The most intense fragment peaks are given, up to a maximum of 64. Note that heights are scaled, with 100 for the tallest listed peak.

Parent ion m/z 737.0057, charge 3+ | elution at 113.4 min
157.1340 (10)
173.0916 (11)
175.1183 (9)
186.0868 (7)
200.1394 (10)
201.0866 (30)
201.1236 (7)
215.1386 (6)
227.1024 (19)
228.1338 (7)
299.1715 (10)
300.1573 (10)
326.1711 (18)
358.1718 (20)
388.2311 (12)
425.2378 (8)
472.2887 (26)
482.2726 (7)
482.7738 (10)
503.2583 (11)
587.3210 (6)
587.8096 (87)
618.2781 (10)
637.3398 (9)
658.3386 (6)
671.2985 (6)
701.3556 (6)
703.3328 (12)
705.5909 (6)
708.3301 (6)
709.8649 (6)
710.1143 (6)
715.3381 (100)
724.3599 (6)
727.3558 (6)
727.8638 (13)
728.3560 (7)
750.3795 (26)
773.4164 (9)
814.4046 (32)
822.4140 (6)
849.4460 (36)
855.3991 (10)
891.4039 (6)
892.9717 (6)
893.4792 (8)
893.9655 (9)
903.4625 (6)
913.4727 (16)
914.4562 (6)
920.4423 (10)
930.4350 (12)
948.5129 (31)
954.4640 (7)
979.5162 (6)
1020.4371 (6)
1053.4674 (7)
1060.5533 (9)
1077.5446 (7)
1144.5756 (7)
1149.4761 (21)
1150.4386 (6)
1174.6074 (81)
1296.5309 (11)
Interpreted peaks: y1 +R = 175.1183 | y4 +VGG = 388.2311 | y5 +D = 503.2583 | y6 +D = 618.2781 | y7 +P = 715.3381 | y7^2 = 358.1718 | y8 +V = 814.4046 | y9 +V = 913.4727 | y10 +F = 1060.5533 | b2 +NL = 228.1338 | b3 +A = 299.1715 | b6 +DQE = 671.2985 | b9 +GYE = 1020.4371 | b10 +E = 1149.4761 | b11 +F = 1296.5309 | a2 = 200.1394 | internal-LAD = 300.1573
Candidates, best first:
  NLADQEGYEEFVVPDDVGGR: near certain, 99%
Modified residues: none | Backbone bonds with an ion: 12 of 19 | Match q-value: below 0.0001 | From protein: Glucose-6-phosphate isomerase (pgi, C0CUR2) | Protein's organism: [Clostridium] asparagiforme

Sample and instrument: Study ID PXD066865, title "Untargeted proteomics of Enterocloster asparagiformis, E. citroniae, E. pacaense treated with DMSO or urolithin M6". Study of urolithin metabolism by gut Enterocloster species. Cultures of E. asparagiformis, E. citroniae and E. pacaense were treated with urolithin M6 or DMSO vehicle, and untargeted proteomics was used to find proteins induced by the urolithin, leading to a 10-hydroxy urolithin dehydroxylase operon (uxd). Conditions of this sample: material: cell lysate; treatment: vehicle (DMSO); time: 4 h. Protein digestion was performed with trypsin. These spectra were measured on Orbitrap Fusion.